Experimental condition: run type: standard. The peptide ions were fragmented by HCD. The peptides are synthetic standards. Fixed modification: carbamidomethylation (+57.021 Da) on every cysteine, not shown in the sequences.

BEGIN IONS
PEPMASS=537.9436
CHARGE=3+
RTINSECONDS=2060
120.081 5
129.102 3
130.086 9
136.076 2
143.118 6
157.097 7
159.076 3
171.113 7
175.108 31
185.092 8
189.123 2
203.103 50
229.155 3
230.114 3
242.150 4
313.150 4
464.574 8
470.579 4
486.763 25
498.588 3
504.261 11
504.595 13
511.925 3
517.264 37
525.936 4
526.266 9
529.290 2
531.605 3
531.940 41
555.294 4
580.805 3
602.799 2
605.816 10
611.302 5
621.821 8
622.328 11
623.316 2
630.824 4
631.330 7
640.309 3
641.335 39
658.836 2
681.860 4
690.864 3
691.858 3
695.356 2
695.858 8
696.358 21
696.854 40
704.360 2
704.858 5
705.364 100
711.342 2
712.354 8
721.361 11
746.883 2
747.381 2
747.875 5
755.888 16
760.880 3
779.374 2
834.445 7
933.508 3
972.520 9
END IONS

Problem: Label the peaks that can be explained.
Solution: 189.12 = y2; 972.52 = y9; 486.76 = y9²⁺; 555.29 = y10²⁺; 605.82 = y11²⁺; 641.34 = y12²⁺; 705.36 = y13²⁺; 470.58 = y13³⁺; 755.89 = y14²⁺; 504.26 = y14³⁺; 203.10 = b2; 640.31 = b6; 712.35 = b13²⁺; 171.11 = y2-H2O; 696.36 = y13-H2O²⁺; 696.85 = y13-NH3²⁺; 746.88 = y14-H2O²⁺; 747.38 = y14-NH3²⁺; 185.09 = b2-H2O; 313.15 = b3-H2O; 175.11 = a2; 531.94 = precursor-H2O³⁺; 230.11 = internal TQ; 504.60 = y14³⁺+i

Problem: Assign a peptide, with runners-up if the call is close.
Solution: TTQATHPCDLKGIGL
Probability correct: 0.99
Lower-ranked matches: none found